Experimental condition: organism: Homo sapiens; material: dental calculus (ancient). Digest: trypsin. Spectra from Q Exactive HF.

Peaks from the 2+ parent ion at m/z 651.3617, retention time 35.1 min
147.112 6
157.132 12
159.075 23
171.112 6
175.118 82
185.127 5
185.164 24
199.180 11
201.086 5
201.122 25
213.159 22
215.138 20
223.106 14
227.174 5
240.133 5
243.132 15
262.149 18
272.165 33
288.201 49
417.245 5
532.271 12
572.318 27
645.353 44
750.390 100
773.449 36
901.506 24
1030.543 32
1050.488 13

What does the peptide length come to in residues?
11 residues.

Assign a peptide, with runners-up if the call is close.
SALEQKIDELR [0.90]

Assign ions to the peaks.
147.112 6 ?
157.132 12 int(AL-CO)
159.075 23 b2
171.112 6 ?
175.118 82 y1
185.127 5 int(AL)
185.164 24 ?
199.180 11 ?
201.086 5 ?
201.122 25 ?
213.159 22 ?
215.138 20 int(LE-CO)
223.106 14 ?
227.174 5 ?
240.133 5 ?
243.132 15 int(LE)
262.149 18 ?
272.165 33 ?
288.201 49 y2
417.245 5 y3
532.271 12 y4
572.318 27 y9^2
645.353 44 y5
750.390 100 ?
773.449 36 y6
901.506 24 y7
1030.543 32 y8
1050.488 13 ?

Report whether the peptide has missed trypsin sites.
Uncut after K6; total 1.